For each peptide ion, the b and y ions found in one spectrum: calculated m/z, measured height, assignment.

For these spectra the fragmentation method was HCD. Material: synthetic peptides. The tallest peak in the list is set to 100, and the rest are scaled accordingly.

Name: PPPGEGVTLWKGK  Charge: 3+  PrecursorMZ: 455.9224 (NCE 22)
147.113 3 y(1)
195.113 15 b(2)
204.134 8 y(2)
259.658 8 y(4)++
316.200 23 y(5)++
332.229 13 y(3)
349.187 3 b(4)
366.724 82 y(6)++
416.258 3 y(7)++
444.769 10 y(8)++
478.230 13 b(5)
509.290 1 y(9)++
518.309 96 y(4)
535.251 78 b(6)
537.801 2 y(10)++
586.327 100 y(11)++
610.327 5 b(12)++
631.393 51 y(5)
634.320 70 b(7)
634.854 86 y(12)++
732.440 67 y(6)
735.367 33 b(8)
848.451 6 b(9)
888.530 2 y(8)
1017.573 1 y(9)
1034.531 2 b(10)

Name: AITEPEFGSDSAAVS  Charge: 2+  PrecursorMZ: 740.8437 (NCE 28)
106.050 8 y(1)
185.128 55 b(2)
205.118 91 y(2)
286.176 34 b(3)
347.193 10 y(4)
415.219 74 b(4)
636.284 10 y(7)
641.314 16 b(6)
788.383 26 b(7)
932.436 11 b(9)
1047.463 24 b(10)
1066.469 27 y(11)
1134.495 26 b(11)
1205.532 50 b(12)
1276.569 100 b(13)

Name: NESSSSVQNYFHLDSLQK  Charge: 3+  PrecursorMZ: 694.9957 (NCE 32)
147.113 26 y(1)
244.093 100 b(2)
275.171 18 y(2)
331.125 30 b(3)
388.255 5 y(3)
420.732 8 y(7)++
475.287 29 y(4)
494.267 3 y(8)++
590.314 24 y(5)
632.820 12 y(10)++
696.849 27 y(11)++
703.398 29 y(6)
746.383 32 y(12)++
789.899 28 y(13)++
833.415 31 y(14)++
840.457 50 y(7)
876.931 35 y(15)++
920.447 58 y(16)++
987.526 43 y(8)
1150.589 26 y(9)
1264.632 31 y(10)
1392.691 19 y(11)
1491.759 4 y(12)

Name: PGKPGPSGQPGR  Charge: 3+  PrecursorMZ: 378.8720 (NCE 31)
155.081 18 b(2)
165.100 24 y(3)++
175.119 17 y(1)
283.176 25 b(3)
329.193 90 y(3)
349.683 49 y(7)++
426.720 100 y(9)++
514.273 36 y(5)
519.278 37 y(11)++
601.305 45 y(6)
755.379 23 y(8)
852.432 24 y(9)

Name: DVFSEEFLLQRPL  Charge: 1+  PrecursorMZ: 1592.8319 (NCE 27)
854.357 19 b(7)
886.551 48 y(7)
967.441 19 b(8)
1015.594 36 y(8)
1080.525 19 b(9)
1364.684 63 b(11)
1477.805 100 y(12)

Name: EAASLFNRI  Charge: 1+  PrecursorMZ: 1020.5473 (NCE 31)
288.203 19 y(2)
359.156 28 b(4)
402.246 16 y(3)
472.240 24 b(5)
549.314 20 y(4)
619.309 11 b(6)
662.398 11 y(5)
889.453 100 b(8)
891.505 99 y(8)

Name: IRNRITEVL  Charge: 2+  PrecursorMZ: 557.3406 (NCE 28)
132.102 8 y(1)
231.170 7 y(2)
270.192 2 b(2)
270.672 4 b(4)++
327.214 2 b(5)++
360.213 1 y(3)
377.738 2 b(6)++
384.235 2 b(3)
442.259 36 b(7)++
491.793 20 b(8)++
500.799 100 y(8)++
540.336 4 b(4)
730.446 1 y(6)
844.489 11 y(7)

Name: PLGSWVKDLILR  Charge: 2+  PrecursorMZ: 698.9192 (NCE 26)
175.119 13 y(1)
211.144 16 b(2)
268.166 10 b(3)
288.203 5 y(2)
355.198 16 b(4)
401.287 3 y(3)
514.371 28 y(4)
521.824 5 y(8)++
541.277 14 b(5)
565.340 9 y(9)++
593.851 100 y(10)++
629.398 21 y(5)
640.345 21 b(6)
650.393 53 y(11)++
757.493 44 y(6)
768.440 7 b(7)
856.561 36 y(7)
883.467 18 b(8)
996.551 3 b(9)
1042.641 25 y(8)
1109.635 5 b(10)
1129.673 9 y(9)
1186.694 38 y(10)
1222.719 10 b(11)
1299.778 5 y(11)

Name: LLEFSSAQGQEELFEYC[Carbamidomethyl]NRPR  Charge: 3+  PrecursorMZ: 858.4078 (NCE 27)
227.175 58 b(2)
272.172 2 y(2)
356.218 31 b(3)
433.208 2 y(6)++
497.730 1 y(7)++
503.286 4 b(4)
571.264 2 y(8)++
590.318 3 b(5)
627.806 1 y(9)++
692.327 2 y(10)++
748.388 1 b(7)
756.849 3 y(11)++
820.878 4 y(12)++
849.389 48 y(13)++
865.410 3 y(6)
913.418 30 y(14)++
948.937 39 y(15)++
992.453 58 y(16)++
1035.969 100 y(17)++
1109.503 86 y(18)++
1174.024 97 y(19)++
1230.566 7 y(20)++

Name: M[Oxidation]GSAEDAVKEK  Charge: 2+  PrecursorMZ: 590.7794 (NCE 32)
147.113 90 y(1)
205.064 100 b(2)
276.155 37 y(2)
292.096 27 b(3)
404.250 65 y(3)
574.356 37 y(5)
689.383 59 y(6)
818.425 45 y(7)
889.463 77 y(8)
976.495 43 y(9)
1033.516 54 y(10)

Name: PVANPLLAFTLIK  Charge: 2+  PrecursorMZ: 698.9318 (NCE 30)
147.113 9 y(1)
197.128 59 b(2)
260.197 10 y(2)
268.166 39 b(3)
373.281 8 y(3)
382.208 54 b(4)
474.329 8 y(4)
508.331 15 y(9)++
621.397 9 y(5)
692.434 27 y(6)
705.429 7 b(7)
805.518 14 y(7)
918.602 8 y(8)
1015.655 100 y(9)
1024.583 7 b(10)
1129.698 29 y(10)
1200.735 69 y(11)